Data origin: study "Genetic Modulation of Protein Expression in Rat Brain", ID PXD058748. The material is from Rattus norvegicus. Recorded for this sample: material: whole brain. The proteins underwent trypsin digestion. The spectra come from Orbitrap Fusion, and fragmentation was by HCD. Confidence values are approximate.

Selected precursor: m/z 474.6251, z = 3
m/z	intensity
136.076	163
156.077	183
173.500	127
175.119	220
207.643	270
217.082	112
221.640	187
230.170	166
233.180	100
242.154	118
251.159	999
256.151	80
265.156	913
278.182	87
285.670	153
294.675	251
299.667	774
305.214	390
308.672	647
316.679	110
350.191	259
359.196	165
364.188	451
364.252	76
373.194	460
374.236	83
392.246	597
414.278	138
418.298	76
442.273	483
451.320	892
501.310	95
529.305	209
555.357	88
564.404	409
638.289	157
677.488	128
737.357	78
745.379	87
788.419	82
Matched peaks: 451.320 y1 | 564.404 y2 | 677.488 y3 | 392.246 b1 | 529.305 b2 | 265.156 b2(2+) | 308.672 b3(2+) | 745.379 b4 | 373.194 b4(2+) | 256.151 b2-H2O(2+) | 299.667 b3-H2O(2+) | 364.188 b4-H2O(2+) | 364.252 a1 | 501.310 a2 | 217.082 int. SE | 305.214 whole tag
Peptide candidates:
1. [TMTpro]-SHSELIK[TMTpro], probability 0.80
2. [TMTpro]-SHSELLK[TMTpro], probability 0.20
Precursor neutral mass: 1420.853 Da